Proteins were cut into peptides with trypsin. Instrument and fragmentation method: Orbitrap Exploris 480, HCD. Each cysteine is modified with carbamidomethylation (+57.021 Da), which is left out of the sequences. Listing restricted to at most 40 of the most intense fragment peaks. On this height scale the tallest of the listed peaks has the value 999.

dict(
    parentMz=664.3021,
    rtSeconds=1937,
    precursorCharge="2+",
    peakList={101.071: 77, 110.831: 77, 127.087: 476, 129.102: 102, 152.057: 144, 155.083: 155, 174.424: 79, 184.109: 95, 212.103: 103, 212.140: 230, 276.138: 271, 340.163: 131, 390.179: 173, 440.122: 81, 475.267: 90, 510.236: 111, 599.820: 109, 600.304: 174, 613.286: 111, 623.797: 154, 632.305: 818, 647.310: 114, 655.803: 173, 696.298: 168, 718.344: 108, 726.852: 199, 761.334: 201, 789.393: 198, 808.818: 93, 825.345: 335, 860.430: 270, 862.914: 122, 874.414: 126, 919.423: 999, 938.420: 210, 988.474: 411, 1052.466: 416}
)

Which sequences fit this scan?
M(+15.99)KNIEADTSM(+15.99)R
Estimated probability: 99%

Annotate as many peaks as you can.
- y4, 510.236
- y6, 696.298
- y7, 825.345
- y8, 938.420
- y9, 1052.466
- b2, 276.138
- b3, 390.179
- b5, 632.305
- b8, 919.423
- y9-64, 988.474
- b2-64, 212.140

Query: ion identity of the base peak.
Peak m/z 919.423 -> b8: the first 8 residues (MKNIEADT), charge 1+.

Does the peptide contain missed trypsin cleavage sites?
The count is 1, after K2.